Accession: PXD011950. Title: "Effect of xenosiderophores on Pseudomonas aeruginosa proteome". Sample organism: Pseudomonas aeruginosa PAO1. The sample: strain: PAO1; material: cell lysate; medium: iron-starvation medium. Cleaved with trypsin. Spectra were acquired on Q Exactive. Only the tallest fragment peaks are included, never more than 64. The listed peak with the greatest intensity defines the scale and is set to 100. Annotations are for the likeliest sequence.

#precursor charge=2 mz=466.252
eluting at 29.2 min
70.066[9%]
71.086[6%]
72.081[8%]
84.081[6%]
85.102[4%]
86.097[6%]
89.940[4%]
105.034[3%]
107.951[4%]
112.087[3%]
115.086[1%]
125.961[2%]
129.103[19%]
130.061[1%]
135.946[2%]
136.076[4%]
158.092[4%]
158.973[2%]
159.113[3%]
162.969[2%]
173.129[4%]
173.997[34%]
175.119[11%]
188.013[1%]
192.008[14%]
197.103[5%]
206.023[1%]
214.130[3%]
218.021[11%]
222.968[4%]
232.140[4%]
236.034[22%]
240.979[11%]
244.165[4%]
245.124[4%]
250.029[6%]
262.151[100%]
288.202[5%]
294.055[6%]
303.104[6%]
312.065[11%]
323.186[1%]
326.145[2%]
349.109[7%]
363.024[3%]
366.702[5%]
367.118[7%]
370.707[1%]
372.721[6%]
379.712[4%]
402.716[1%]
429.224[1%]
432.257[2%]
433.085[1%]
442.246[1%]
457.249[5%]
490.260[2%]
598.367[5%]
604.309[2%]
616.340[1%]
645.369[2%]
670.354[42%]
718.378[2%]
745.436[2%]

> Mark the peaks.
y2 = 262.151 | b6 = 670.354 | y1 = 175.119 | Imm-V = 72.081 | Imm-L/I = 86.097 | b2-NH3 = 197.103 | prec-H2O++ = 457.249 | y2-NH3 = 245.124 | y1-NH3 = 158.092 | Imm-R-NH3 = 112.087 | b2 = 214.130 | b3-NH3 = 326.145 | y4 = 490.260 | y6 = 718.378 | y7-NH3++ = 429.224 | b4 = 442.246

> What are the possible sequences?
1. GREVLDSR: 0.95

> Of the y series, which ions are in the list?
y1, y2, y4 and y6.

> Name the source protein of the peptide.
Enolase (eno, Q9HXZ5), residues 9 to 16.

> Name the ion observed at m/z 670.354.
You are looking at b6 at m/z 670.354, which corresponds to the first 6 residues (GREVLD), charge 1+.

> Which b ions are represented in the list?
b2, b4 and b6.